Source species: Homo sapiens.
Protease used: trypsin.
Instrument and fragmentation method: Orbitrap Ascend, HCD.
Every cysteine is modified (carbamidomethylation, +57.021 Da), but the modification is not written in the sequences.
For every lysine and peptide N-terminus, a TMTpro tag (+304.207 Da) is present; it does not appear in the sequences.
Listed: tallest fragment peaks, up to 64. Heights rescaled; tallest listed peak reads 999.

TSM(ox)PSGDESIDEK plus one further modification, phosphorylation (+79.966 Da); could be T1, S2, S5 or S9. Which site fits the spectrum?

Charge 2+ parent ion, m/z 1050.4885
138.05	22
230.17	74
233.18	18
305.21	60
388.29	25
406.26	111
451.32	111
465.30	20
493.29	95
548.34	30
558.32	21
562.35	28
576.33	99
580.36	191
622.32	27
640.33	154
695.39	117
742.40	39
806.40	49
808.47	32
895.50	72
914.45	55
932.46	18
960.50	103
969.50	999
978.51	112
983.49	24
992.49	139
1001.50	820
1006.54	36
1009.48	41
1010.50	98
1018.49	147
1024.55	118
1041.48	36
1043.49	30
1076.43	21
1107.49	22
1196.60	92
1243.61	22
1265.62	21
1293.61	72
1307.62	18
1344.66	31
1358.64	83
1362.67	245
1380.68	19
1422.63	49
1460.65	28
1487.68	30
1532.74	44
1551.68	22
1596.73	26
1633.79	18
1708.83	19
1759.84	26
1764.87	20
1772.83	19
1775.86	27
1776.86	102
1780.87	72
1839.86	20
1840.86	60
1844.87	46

Placement on S5 fits b2 at 493.29, b3 at 640.33 and y10 at 1460.65; placement on S2 does not. S5 fits b1 at 406.26, b2 at 493.29 and b3 at 640.33; the alternative, T1, fails to. Judged by y5 at 895.50, y6 at 1024.55 and y8 at 1196.60, the fit is to S5 and not to S9. The modified residue is S5: TSM(ox)PS(ph)GDESIDEK.

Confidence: almost certain, 99%
Fragment ions: cleaved tag (305.21), b1 (406.26), y1 (451.32), a2 (465.30), b2 (493.29), y2-H2O (562.35), b3-CH4SO (576.33), y2 (580.36), b3-H2O (622.32), b3 (640.33), y3 (695.39), b5-H3PO4 (806.40), y4 (808.47), y5 (895.50), prec-H3PO4++ (1001.50), y6-H2O (1006.54), prec-CH4SO++ (1018.49), y6 (1024.55), prec-H2O++ (1041.48), b7 (1076.43), b8-H3PO4 (1107.49), y8 (1196.60), y9-H3PO4 (1265.62), b10-H3PO4 (1307.62), y10-H3PO4 (1362.67), b11-H3PO4 (1422.63), y10 (1460.65), b12-H3PO4 (1551.68), y12-H3PO4 (1596.73)